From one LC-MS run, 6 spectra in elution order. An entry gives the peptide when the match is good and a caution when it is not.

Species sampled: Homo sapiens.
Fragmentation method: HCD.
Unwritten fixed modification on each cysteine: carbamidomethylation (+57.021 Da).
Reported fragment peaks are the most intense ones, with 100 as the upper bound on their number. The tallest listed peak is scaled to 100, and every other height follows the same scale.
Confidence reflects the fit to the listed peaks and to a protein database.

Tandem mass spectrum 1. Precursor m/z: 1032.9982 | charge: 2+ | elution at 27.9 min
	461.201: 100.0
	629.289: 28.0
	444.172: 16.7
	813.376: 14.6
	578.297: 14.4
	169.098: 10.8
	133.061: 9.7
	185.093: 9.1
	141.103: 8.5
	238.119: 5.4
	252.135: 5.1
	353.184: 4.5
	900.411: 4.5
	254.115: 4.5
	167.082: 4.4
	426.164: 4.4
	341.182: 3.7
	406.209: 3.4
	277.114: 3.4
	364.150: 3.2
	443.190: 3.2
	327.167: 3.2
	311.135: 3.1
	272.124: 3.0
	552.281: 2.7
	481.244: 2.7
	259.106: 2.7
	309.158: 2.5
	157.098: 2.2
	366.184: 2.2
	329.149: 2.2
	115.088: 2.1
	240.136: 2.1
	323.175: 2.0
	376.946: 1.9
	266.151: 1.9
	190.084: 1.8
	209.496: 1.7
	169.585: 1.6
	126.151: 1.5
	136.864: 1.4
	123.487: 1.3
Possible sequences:
#1 ATPAPSAPAAASATSPSPAPSSGN - 90%
Calculated monoisotopic mass: 2063.9760 Da
Precursor error: +2.8 ppm
Organism: Homo sapiens
Ion assignments: y1+ +N (133.061), y2+ +G (190.084), y3+ +S (277.114), y4+ +S (364.150), y5+ +P (461.201), y7+ +PA (629.289), y9+ +PS (813.376), y10+ +S (900.411), b4+ (341.182), y3-H2O+ (259.106), y5-H2O+ (443.190), y5-NH3+ (444.172), b3-H2O+ (252.135), b4-H2O+ (323.175), b7-H2O+ (578.297), int(PA-CO) (141.103), int(PS-CO) (157.098), int(PS-H2O) (167.082), int(PA) (169.098), int(PS) (185.093), int(APA) (240.136), int(SPS-H2O) (254.115), int(PAP) (266.151), int(SPS) (272.124), int(APSA) (327.167), int(PSSG) (329.149), int(PAPS) (353.184)

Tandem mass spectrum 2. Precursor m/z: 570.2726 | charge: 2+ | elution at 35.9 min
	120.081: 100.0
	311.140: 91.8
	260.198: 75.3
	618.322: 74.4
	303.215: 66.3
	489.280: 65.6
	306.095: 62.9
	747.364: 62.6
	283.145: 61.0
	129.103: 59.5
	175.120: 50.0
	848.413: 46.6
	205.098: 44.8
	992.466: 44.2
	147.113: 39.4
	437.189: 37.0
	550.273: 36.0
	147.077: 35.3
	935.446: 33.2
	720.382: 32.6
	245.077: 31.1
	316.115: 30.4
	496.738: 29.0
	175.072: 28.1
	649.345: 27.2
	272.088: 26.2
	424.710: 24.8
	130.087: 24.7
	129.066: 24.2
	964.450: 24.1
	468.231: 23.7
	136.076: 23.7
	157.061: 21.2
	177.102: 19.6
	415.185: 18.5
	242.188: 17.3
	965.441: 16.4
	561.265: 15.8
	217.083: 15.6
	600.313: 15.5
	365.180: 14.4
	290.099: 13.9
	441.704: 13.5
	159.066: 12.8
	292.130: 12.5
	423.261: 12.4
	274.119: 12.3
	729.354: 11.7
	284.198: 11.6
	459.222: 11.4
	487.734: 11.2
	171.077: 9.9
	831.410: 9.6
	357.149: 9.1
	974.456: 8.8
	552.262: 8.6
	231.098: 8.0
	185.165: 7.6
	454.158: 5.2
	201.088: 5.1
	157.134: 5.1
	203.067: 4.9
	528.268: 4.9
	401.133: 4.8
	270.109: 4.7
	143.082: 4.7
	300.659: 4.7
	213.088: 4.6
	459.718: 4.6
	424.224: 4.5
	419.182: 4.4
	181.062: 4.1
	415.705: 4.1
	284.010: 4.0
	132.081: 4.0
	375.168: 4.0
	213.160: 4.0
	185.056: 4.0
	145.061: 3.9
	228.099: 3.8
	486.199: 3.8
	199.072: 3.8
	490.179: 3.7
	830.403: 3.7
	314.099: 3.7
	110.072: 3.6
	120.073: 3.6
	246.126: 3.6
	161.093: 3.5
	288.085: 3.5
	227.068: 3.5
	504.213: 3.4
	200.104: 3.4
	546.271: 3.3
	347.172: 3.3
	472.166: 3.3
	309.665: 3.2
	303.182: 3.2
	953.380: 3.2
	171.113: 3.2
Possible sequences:
#1 FGSTEEGEKR - 99%
Calculated monoisotopic mass: 1138.5255 Da
Precursor error: +4.5 ppm
Organism: Homo sapiens
Ion assignments: y1+ +R (175.120), y2+ +K (303.215), y4+ +GE (489.280), y5+ +E (618.322), y5++ (309.665), y6+ +E (747.364), y7+ +T (848.413), y7++ (424.710), y8+ +S (935.446), y8++ (468.231), y9+ +G (992.466), y9++ (496.738), b2+ +FG (205.098), b3+ +S (292.130), y5-H2O+ (600.313), y5-H2O++ (300.659), y6-H2O+ (729.354), y6-H2O++ (365.180), y7-H2O+ (830.403), y7-H2O++ (415.705), y8-H2O++ (459.222), y8-NH3++ (459.718), y9-H2O+ (974.456), y9-H2O++ (487.734), b3-H2O+ (274.119), b4-H2O+ (375.168), b5-H2O+ (504.213), a2+ (177.102), prec-H2O++ (561.265), int(GS) (145.061), int(TE-H2O) (213.088), int(TE) (231.098), int(EEG) (316.115), immonium F (120.081)

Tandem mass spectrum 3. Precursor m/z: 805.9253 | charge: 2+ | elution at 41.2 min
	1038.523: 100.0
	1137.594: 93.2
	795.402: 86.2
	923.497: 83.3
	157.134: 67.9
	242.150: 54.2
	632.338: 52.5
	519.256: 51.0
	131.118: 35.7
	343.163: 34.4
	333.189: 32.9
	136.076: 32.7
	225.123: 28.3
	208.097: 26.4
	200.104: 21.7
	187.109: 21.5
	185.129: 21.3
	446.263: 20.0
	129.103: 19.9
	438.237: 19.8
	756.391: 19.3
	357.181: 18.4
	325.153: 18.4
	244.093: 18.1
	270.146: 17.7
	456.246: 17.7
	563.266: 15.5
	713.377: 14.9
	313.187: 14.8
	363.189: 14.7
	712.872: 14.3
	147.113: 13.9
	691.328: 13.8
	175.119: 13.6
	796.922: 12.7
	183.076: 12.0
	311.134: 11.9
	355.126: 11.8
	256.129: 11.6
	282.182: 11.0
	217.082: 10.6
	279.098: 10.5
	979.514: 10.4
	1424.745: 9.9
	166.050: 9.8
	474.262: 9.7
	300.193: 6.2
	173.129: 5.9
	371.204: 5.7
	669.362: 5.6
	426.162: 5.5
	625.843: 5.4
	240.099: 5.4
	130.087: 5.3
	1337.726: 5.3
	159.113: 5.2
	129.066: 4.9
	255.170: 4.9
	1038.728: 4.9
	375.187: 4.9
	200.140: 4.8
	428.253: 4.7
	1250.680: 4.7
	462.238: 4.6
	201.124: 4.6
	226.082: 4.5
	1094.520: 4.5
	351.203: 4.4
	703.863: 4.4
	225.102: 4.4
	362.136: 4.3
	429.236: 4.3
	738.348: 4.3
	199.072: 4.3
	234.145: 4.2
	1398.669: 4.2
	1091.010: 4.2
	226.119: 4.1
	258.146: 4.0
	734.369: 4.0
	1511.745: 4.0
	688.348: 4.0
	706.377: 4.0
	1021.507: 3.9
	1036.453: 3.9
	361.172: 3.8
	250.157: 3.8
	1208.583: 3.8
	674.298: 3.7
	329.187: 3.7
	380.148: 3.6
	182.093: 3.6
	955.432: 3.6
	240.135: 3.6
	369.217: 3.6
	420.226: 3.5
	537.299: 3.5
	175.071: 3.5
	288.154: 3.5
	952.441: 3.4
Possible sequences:
#1 VSSSIVDKYIGESAR - 99%
Calculated monoisotopic mass: 1609.8312 Da
Precursor error: +3.0 ppm
Organism: Homo sapiens
Ion assignments: y1+ +R (175.119), y3+ +SA (333.189), y5+ +GE (519.256), y6+ +I (632.338), y7+ +Y (795.402), y8+ +K (923.497), y9+ +D (1038.523), y10+ +V (1137.594), y11+ +I (1250.680), y11++ (625.843), y12++ +S (669.362), y13+ +S (1424.745), y13++ (712.872), y14++ +S (756.391), b2+ +VS (187.109), b4+ +SS (361.172), b5+ +I (474.262), b7+ +VD (688.348), b9+ +KY (979.514), y9-NH3+ (1021.507), y13-H2O++ (703.863), b3-H2O+ (256.129), b4-H2O+ (343.163), b5-H2O+ (456.246), a2+ (159.113), a5+ (446.263), prec-H2O++ (796.922), int(SI-CO) (173.129), int(SS) (175.071), int(ES-H2O) (199.072), int(SI) (201.124), int(ES) (217.082), int(SSI-H2O) (270.146), int(SIV-H2O) (282.182), int(SSI) (288.154), int(SIV) (300.193), int(SSSI) (375.187), immonium Y (136.076), y13++ isotope (713.377)

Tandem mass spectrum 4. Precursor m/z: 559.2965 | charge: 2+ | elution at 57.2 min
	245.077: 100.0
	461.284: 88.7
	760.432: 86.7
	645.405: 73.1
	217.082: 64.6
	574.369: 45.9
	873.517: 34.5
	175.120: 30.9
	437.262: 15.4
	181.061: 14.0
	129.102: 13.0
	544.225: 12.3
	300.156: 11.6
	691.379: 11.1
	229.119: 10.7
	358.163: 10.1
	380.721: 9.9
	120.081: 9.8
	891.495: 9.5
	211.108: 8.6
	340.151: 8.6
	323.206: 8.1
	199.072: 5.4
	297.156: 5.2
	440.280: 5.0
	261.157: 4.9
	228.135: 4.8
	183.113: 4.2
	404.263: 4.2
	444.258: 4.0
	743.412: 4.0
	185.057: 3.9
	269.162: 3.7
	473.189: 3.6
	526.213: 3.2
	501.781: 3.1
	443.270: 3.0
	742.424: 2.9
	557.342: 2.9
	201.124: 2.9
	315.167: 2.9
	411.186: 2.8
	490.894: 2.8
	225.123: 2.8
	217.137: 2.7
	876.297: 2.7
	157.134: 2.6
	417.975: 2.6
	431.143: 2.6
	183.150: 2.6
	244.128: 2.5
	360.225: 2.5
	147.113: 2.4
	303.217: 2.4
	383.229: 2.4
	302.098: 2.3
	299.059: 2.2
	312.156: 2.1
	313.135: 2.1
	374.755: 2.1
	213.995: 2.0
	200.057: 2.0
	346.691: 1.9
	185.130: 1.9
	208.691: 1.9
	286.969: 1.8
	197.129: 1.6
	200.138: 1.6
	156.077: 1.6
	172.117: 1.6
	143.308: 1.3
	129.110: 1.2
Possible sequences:
#1 DELDAIGTKR - 50%
#2 DEIDAIGTKR - 50%
Mass alone cannot separate the I and L versions.
Ion assignments under the best match: y1+ +R (175.120), y2+ +K (303.217), y3+ +T (404.263), y4+ +G (461.284), y5+ +I (574.369), y6+ +A (645.405), y6++ (323.206), y7+ +D (760.432), y7++ (380.721), y8+ +L (873.517), y8++ (437.262), y9++ +E (501.781), b2+ +DE (245.077), b3+ +L (358.163), b4+ +D (473.189), b5+ +A (544.225), y4-H2O+ (443.270), y4-NH3+ (444.258), y5-NH3+ (557.342), y7-H2O+ (742.424), y7-NH3+ (743.412), b3-H2O+ (340.151), b5-H2O+ (526.213), a2+ (217.082), int(AI-CO) (157.134), int(AI) (185.130), int(LD-CO) (201.124), int(LD) (229.119), int(LDA) (300.156)

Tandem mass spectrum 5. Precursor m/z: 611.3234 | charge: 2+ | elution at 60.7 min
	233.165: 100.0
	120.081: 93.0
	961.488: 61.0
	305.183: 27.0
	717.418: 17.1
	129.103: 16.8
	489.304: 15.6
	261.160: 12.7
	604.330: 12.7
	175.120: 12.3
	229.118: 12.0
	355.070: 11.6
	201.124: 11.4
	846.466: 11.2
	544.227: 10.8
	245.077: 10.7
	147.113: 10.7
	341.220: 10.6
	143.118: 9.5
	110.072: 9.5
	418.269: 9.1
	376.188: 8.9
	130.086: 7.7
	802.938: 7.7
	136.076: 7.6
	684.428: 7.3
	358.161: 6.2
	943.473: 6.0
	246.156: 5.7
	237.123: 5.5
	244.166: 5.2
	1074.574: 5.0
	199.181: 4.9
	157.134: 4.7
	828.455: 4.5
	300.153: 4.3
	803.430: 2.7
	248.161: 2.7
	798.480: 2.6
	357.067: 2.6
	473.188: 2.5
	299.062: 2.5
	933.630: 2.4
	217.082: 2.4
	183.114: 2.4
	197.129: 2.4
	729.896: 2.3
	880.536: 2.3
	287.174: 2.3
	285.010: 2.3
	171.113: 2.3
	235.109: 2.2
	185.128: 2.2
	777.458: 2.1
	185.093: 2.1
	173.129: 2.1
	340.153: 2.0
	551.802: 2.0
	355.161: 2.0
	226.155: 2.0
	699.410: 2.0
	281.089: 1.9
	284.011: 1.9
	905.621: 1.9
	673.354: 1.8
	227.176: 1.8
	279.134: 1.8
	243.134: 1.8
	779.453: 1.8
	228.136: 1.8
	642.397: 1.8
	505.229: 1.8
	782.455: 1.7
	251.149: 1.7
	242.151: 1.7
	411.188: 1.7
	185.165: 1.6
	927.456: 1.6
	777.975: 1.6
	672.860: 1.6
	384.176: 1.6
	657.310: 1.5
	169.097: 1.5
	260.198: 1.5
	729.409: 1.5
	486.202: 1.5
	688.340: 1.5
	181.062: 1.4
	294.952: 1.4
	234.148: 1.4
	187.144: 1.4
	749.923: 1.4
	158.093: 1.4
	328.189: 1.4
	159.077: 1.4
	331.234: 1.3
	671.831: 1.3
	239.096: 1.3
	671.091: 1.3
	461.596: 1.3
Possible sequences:
#1 FIDELDAIGTK - 50%
#2 FIDEIDAIGTK - 50%
Mass alone cannot separate the I and L versions.
Ion assignments under the best match: y1+ +K (147.113), y2+ +T (248.161), y3+ +G (305.183), y4+ +I (418.269), y5+ +A (489.304), y6+ +D (604.330), y7+ +L (717.418), y8+ +E (846.466), y9+ +D (961.488), y10+ +I (1074.574), b2+ +FI (261.160), b3+ +D (376.188), b4+ +E (505.229), y1-H2O+ (129.103), y1-NH3+ (130.086), y3-H2O+ (287.174), y7-H2O+ (699.410), y8-H2O+ (828.455), y9-H2O+ (943.473), a2+ (233.165), int(IG-CO) (143.118), int(AI-CO) (157.134), int(GT) (159.077), int(IG) (171.113), int(AI) (185.128), int(ID-CO) (201.124), int(DE-CO) (217.082), int(ID) (229.118), int(AIG) (242.151), int(EL) (243.134), int(DE) (245.077), int(IDE-H2O) (340.153), int(IDE) (358.161), int(DELD) (473.188), immonium F (120.081)

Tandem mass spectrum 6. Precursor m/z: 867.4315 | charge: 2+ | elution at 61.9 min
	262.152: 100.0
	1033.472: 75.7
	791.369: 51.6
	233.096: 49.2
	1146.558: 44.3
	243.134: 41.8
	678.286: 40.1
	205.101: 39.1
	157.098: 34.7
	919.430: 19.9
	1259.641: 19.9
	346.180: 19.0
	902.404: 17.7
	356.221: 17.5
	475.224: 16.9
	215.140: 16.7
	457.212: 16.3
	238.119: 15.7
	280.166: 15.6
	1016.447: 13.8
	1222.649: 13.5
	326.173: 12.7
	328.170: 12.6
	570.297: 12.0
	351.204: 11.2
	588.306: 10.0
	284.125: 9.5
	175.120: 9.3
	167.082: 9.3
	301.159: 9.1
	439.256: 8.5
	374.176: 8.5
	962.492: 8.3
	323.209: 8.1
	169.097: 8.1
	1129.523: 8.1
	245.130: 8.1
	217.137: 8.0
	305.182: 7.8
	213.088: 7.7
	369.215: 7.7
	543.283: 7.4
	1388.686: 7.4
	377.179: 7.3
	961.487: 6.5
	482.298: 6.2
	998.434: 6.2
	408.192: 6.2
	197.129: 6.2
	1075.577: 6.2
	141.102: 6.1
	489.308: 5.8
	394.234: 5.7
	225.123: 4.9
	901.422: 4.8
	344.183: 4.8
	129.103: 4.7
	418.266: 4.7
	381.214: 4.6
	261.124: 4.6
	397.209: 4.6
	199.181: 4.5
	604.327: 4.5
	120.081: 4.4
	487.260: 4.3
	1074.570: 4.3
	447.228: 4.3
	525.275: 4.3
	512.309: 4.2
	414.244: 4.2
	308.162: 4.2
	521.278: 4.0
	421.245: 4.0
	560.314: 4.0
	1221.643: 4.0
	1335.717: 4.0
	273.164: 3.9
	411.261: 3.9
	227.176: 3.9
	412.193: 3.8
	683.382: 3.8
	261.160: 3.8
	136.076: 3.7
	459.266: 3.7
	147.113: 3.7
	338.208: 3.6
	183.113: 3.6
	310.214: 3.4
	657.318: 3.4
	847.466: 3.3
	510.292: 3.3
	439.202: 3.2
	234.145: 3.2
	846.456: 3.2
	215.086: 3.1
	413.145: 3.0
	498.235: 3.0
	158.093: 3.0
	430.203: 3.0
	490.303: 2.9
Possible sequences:
#1 TMLELLNQLDGFQPN(deam) - 60%
#2 TMLELLNQLDGFQ(deam)PN - 30%
Too few site-determining ions to place the modification firmly.
Organism: Homo sapiens
Ion assignments under the best match: y6+ (678.286), y7+ +L (791.369), y8+ +Q (919.430), y9+ +N (1033.472), y10+ +L (1146.558), y11+ +L (1259.641), y12+ +E (1388.686), b2+ +TM (233.096), b3+ +L (346.180), b4+ +E (475.224), b5+ +L (588.306), y2-H2O+ (213.088), y8-H2O+ (901.422), y8-NH3+ (902.404), y9-NH3+ (1016.447), y10-NH3+ (1129.523), b2-H2O+ (215.086), b3-H2O+ (328.170), b4-H2O+ (457.212), b5-H2O+ (570.297), b6-H2O+ (683.382), a2+ (205.101), a5+ (560.314), int(LL-CO) (199.181), int(LE-CO) (215.140), int(LL) (227.176), int(LE) (243.134), int(LEL) (356.221), int(MLE) (374.176), immonium F (120.081)